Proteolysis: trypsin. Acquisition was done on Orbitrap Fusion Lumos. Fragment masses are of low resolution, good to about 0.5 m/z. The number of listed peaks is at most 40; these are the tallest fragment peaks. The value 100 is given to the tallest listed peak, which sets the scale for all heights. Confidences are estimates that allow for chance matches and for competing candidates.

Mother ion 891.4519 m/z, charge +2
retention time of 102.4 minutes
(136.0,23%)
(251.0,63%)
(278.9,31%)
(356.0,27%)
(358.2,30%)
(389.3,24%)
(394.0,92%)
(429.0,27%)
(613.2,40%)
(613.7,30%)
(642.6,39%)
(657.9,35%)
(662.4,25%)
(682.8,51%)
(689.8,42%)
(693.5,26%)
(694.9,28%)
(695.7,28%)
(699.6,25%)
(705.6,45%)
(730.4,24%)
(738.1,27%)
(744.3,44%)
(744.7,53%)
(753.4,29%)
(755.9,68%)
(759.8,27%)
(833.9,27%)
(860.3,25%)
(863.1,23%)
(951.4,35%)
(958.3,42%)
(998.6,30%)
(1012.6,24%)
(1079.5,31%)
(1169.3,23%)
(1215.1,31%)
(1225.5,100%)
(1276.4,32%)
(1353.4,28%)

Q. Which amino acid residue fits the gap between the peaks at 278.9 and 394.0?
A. The difference is 115.1, which corresponds to aspartate (D), residue mass 115.0.

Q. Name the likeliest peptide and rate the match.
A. DYDYPGLVDVKQIEK
Match confidence: 99%

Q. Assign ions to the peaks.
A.
- y3, 389.3
- y6, 744.3
- y8, 958.3
- y11, 1225.5
- y11++, 613.2
- y12++, 694.9
- y14++, 833.9
- b2, 278.9
- b3, 394.0
- a2, 251.0
- imm(Y), 136.0

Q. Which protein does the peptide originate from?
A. Flavohemoprotein (hmp, P39662), residues 342 to 356.

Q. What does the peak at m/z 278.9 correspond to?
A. The peak at m/z 278.9 belongs to b2, i.e. the first 2 residues (DY), charge 1+.